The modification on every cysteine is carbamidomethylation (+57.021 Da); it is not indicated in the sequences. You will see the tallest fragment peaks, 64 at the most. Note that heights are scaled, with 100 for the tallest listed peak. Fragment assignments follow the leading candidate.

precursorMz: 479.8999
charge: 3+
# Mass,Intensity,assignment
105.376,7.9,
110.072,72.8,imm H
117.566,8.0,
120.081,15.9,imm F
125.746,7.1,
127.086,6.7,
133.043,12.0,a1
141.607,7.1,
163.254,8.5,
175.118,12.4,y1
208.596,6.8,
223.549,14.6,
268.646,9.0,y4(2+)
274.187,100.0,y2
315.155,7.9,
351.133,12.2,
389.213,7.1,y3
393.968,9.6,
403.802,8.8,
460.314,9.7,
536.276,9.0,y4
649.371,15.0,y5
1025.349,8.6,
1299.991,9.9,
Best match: CPWHHALFDVR (prob. 99%)
Chemical formula: C66H92N20O15S | Mass error: +0.5 ppm | Cleavages seen: 5 of 10 | Source protein: Rieske (2Fe-2S) domain protein (NVIE_028840, A0A060HKW5) | Position in protein: 67-77 | Protein's organism: Nitrososphaera viennensis | Measured neutral mass: 1436.678 Da | Residues whose order the peaks leave open: C1-A6

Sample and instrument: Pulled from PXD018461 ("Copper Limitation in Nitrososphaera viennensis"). Material from Nitrososphaera viennensis EN76 was analysed. Peptides were produced with trypsin as the protease. Instrument used: Q Exactive Plus. The peak lists were processed by MaxQuant, which moves fragments of known charge to their 1+ m/z.